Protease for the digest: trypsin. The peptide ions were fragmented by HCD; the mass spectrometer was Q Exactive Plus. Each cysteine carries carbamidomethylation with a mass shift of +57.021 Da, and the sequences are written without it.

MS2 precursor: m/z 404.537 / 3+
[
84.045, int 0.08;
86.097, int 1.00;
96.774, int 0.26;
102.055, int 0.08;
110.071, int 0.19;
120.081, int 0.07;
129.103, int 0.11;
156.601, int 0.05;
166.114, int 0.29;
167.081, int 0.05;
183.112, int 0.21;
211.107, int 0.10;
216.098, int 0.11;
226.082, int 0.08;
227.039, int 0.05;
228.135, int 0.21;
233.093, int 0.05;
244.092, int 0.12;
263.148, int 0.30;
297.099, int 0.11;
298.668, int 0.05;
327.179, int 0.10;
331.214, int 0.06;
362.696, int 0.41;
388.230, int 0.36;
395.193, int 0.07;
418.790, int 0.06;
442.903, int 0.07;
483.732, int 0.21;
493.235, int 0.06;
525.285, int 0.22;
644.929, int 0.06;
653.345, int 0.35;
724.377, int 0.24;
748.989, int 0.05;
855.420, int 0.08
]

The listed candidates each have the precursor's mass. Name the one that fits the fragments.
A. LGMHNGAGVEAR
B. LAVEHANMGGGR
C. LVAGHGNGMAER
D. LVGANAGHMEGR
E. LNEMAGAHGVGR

Selected: E, LNEMAGAHGVGR.

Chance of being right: 0.99
Matched peaks: 84.045: immonium E-H2O, 86.097: immonium L/I, 102.055: immonium E, 110.071: immonium H, 211.107: b2-NH3, 216.098: internal NE-CO, 226.082: internal NE-H2O, 228.135: b2, 244.092: internal NE, 263.148: y5^2, 298.668: y6^2, 327.179: y7^2, 331.214: y3, 362.696: y8^2, 388.230: y4, 483.732: y10-H2O^2, 525.285: y5, 653.345: y7, 724.377: y8, 855.420: y9